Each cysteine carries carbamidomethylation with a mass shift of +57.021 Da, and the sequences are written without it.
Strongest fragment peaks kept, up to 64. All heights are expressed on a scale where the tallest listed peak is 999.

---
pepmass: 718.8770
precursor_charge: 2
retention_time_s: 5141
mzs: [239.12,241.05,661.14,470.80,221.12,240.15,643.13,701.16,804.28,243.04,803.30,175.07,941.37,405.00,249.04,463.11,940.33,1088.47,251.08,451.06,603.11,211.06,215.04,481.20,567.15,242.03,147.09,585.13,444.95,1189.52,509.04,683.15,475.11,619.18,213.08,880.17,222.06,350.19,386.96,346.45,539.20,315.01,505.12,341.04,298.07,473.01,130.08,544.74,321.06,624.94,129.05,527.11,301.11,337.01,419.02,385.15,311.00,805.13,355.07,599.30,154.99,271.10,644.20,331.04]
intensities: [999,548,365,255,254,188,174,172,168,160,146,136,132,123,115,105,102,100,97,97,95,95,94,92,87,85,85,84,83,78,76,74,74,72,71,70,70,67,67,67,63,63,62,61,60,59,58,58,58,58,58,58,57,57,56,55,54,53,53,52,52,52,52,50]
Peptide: TFTFHCELLLR, 90%
Modified residues: only the fixed ones
Molecular formula: C66H101N17O17S
Theoretical neutral mass: 1435.7282 Da
Intensity explained: 18%
Bonds covered: 6 of 10
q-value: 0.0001
From protein: Uncharacterized protein ORF83 (ORF83, F1D1A5)
Protein positions: 128-138
Precursor neutral mass: 1435.739 Da
Order not shown by the fragments: T1-F2, E7-L10
Peak assignments: 175.07 y1; 221.12 a2; 249.04 b2; 271.10 y2-NH3; 350.19 b3; 470.80 y7^2+; 643.13 y5; 644.20 y5 iso1; 803.30 y6; 940.33 y7

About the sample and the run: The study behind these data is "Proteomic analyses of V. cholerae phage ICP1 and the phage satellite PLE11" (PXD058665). The study covers Vibrio cholerae O1 biovar El Tor str. N16961 and Vibrio phage ICP1_2006_E. The proteins underwent trypsin digestion. MS2 spectra: HCD, acquired on Orbitrap Fusion Lumos. Expect fragment mass errors of up to 0.5 m/z.